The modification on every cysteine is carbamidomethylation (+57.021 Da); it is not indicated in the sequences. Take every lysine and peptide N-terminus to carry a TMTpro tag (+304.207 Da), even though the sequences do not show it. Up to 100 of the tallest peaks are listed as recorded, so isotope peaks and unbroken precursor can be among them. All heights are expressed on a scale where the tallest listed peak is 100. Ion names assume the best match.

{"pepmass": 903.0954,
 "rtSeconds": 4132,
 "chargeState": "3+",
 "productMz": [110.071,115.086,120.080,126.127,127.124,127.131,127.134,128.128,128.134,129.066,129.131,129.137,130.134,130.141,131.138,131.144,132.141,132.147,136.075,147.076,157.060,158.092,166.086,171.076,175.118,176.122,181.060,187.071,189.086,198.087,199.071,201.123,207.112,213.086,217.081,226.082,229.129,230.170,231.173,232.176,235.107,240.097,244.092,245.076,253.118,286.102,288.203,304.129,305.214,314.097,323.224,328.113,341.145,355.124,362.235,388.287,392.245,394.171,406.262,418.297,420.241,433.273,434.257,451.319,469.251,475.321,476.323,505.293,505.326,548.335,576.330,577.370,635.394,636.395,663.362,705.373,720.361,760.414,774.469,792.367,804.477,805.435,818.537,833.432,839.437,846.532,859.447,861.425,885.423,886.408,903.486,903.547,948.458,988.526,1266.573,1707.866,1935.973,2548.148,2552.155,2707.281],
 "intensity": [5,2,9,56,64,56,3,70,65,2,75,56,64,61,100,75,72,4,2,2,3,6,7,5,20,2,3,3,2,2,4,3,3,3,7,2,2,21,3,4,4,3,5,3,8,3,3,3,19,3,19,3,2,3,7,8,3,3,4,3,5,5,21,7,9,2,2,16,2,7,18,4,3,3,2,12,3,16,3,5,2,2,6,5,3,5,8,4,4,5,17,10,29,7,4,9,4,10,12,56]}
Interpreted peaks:
reporter	131.138
reporter	129.131
reporter	131.144
reporter	132.141
reporter	128.128
reporter	128.134
reporter	127.124
reporter	130.134
reporter	130.141
reporter	127.131
p	2707.281
reporter	126.127
reporter	129.137
b6	948.458
b1	434.257
intact tag	305.214
b3	576.330
b2	505.293
DPDK internal	760.414
b4	705.373
immonium F	120.080
b10	1707.866
y2	253.118
y1	166.086
PDKDID internal	988.526
a3	548.335
b5	833.432
reporter	132.147
a1	406.262
y2-18	235.107
b12	1935.973
DPD internal	328.113
reporter	127.134
a5	805.435
QDP internal	341.145
DKD internal	663.362
Candidate: EAAEQDPDKDIDESESSSF, probability 99%
Calculated mass: 2706.2641 Da | Precursor mass error: +0.1 ppm | Backbone bonds with an ion: 10 of 18 | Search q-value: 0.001 | Protein: Crooked neck-like protein 1 (Crnkl1, P63154) | Protein positions: 672-690 | Residues the ladder does not order: P7-D10, I11-D12, E13-S17

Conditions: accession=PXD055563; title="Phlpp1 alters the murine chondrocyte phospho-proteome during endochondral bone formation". The material is from Mus musculus. Recorded for this sample: material: chondrocytes; extract: total protein (unenriched); fraction: 02. Cleavage enzyme: trypsin. Source instrument: Orbitrap Fusion Lumos.